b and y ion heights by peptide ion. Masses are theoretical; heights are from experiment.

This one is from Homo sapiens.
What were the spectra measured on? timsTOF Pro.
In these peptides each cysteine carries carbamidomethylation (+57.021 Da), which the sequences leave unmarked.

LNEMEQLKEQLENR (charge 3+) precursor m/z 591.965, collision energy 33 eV
531.289/0.426(y4)  622.303/1.000(b10++)  643.839/0.631(y10++)  773.880/0.993(y12++)  788.390/0.624(y6)
830.902/0.809(y13++)  916.485/0.135(y7)  1029.569/0.326(y8)  1157.627/0.298(y9)

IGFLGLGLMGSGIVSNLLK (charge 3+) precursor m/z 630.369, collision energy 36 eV
373.281/0.685(y3)  431.265/0.296(b4)  487.324/0.531(y4)  574.356/0.432(y5)  601.371/0.549(b6)
658.392/0.531(b7)  673.424/1.000(y6)  771.476/0.642(b8)  786.508/0.228(y7)  843.530/0.315(y8)
987.583/0.389(y10)

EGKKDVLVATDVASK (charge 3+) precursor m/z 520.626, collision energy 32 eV
315.166/0.414(b3)  404.250/0.758(y4)  519.277/1.000(y5)  521.301/0.394(b10++)  620.325/0.727(y6)
657.357/0.768(b6)  691.362/0.970(y7)  770.441/0.758(b7)  790.430/0.899(y8)  869.509/0.717(b8)
903.515/0.394(y9)  1156.621/0.697(b11)